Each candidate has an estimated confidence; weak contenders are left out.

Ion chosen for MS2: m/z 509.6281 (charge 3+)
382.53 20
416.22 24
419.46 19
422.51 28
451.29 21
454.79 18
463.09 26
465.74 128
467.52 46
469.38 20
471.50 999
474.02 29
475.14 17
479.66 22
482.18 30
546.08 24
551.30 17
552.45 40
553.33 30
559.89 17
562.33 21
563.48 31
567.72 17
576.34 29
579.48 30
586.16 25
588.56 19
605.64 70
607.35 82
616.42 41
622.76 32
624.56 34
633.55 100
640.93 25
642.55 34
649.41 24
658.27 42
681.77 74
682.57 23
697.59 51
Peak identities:
471.50 y12^3
465.74 y12-17^3 or y12-18^3
616.42 y5
Top hit: DPARLPNFKVKIE
Posterior probability: 99%
Lower-ranked matches: none
Modifications: none
Explained intensity: 49%
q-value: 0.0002
Species: Schizosaccharomyces pombe
Residues whose order the peaks leave open: P2-F8, K9-E13

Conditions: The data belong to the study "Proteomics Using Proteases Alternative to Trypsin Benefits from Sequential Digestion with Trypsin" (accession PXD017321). This sample is of Schizosaccharomyces pombe OY26 origin. Sample conditions: strain: oy26; material: whole cell lysate; extract: in-gel digest with AspN. Protein digestion was performed with Asp-N. Data were collected with CID fragmentation on LTQ Orbitrap Elite. Expect fragment mass errors of up to 0.5 m/z.